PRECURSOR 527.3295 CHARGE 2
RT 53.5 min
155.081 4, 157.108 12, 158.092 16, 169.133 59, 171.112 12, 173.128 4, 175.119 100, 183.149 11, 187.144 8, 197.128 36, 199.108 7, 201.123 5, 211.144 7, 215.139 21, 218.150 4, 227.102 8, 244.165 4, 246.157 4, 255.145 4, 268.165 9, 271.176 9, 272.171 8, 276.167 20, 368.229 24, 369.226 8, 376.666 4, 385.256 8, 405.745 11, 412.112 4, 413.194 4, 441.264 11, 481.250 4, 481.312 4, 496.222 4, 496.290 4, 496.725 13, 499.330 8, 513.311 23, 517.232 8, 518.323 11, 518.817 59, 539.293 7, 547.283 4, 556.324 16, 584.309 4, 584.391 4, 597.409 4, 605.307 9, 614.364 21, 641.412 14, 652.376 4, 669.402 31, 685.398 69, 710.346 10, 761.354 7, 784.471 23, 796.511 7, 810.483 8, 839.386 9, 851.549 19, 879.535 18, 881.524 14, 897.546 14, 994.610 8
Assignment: RTQAVLPLR - 0.99
Modified residues: none | Bond coverage: 6 of 8 | Protein match: DNA gyrase subunit B (gyrB, Q5LWU8) | Protein positions: 447-455 | Protein's organism: Ruegeria pomeroyi
Fragment assignments:
ion	m/z
y1 +R	175.119
y3 +PL	385.256
y5 +VL	597.409
y7 +QA	796.511
y8 +T	897.546
b5	556.324
b6 +L	669.402
b8 +PL	879.535
y1-H2O	157.108
y1-NH3	158.092
y2-NH3	271.176
y3-NH3	368.229
y4-NH3	481.312
b5-NH3	539.293
b6-NH3	652.376
a6	641.412
a8	851.549
precursor-H2O++	518.323
precursor-NH3++	518.817
Another precursor seems to contribute: ATPVATPLQR, charge 2, m/z 527.31; its peaks: y4 513.311, y5 614.364, y6 685.398, y7 784.471, y8 881.524

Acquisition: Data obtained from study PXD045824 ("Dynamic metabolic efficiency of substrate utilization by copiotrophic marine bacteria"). The study covers Alteromonas macleodii and Ruegeria pomeroyi DSS-3. Sample conditions: strain: DSS-3; material: cells; medium: acetate. Digested with trypsin. What were the spectra measured on? Orbitrap Fusion.